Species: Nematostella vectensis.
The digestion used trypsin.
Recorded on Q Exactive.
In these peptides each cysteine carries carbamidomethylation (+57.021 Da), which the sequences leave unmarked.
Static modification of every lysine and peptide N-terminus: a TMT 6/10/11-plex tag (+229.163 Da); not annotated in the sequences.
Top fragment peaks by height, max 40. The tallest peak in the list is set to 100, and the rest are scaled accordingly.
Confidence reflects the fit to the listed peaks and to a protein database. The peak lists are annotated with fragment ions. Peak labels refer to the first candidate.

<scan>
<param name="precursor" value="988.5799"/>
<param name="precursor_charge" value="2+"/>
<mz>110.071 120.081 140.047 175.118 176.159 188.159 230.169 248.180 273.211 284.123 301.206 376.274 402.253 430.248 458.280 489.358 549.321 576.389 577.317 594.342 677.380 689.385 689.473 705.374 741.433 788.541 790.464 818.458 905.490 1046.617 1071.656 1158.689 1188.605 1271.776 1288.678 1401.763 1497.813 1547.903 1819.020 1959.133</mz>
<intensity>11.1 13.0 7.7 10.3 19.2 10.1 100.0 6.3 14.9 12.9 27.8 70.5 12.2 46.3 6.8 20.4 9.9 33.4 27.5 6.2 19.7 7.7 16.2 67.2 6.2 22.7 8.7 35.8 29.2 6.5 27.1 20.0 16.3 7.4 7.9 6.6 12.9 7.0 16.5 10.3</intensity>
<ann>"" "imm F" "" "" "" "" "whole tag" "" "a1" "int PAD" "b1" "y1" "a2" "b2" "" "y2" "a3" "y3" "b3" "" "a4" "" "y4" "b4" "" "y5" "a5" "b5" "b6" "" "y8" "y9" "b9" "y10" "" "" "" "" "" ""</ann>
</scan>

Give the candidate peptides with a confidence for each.
1. AEFQISPADVLSLK: 99%